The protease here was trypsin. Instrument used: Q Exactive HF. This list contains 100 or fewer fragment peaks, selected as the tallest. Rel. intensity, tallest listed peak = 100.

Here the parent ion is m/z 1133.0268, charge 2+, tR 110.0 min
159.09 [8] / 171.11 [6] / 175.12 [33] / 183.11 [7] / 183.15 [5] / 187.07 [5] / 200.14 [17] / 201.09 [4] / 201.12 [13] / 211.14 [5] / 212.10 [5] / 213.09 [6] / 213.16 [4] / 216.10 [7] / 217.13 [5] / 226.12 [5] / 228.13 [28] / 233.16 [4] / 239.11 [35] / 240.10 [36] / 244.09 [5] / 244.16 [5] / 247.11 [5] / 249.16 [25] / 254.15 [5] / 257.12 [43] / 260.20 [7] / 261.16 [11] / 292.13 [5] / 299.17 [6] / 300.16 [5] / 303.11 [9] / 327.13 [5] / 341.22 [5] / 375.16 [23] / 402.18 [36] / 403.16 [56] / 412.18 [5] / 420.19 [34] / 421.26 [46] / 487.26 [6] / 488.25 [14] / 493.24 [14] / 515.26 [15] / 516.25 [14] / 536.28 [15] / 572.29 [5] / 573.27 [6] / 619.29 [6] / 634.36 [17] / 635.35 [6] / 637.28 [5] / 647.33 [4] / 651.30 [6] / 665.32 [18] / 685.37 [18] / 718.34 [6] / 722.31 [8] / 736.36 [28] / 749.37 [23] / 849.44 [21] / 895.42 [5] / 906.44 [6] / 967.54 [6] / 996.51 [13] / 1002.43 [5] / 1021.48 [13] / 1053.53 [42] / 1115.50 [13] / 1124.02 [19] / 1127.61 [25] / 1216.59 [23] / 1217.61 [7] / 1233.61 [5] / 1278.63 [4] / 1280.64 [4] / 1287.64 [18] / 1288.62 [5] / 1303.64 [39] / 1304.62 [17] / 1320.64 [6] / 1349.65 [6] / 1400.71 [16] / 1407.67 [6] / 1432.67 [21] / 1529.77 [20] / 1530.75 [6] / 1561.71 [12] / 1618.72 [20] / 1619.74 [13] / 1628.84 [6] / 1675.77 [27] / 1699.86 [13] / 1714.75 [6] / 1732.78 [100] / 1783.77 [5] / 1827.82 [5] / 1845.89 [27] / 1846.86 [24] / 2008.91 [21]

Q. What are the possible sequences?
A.
- QQYIGGGEESYGFLAEDFVR | firm

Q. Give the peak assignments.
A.
1732.78 → y16
403.16 → b3-NH3
421.26 → y3
257.12 → b2
1053.53 → y9
1303.64 → y11
240.10 → b2-NH3
402.18 → b3-H2O
239.11 → b2-H2O
420.19 → b3
175.12 → y1
228.13 → internal-IGG
736.36 → y6
1675.77 → y15
1845.89 → y17
1216.59 → y10
2008.91 → y18
849.44 → y7
1432.67 → y12
1618.72 → y14
1124.02 → precursor-H2O 2+
665.32 → y5
536.28 → y4
515.26 → b4-H2O
516.25 → b4-NH3
996.51 → y8
1561.71 → y13
261.16 → internal-FL
1714.75 → y16-H2O
573.27 → b5-NH3
171.11 → internal-IG
718.34 → y6-H2O
187.07 → internal-GE
572.29 → b5-H2O
244.09 → internal-GGE
292.13 → internal-QY
201.09 → internal-AE
233.16 → internal-FL-CO

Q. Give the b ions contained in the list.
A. b2 and b3.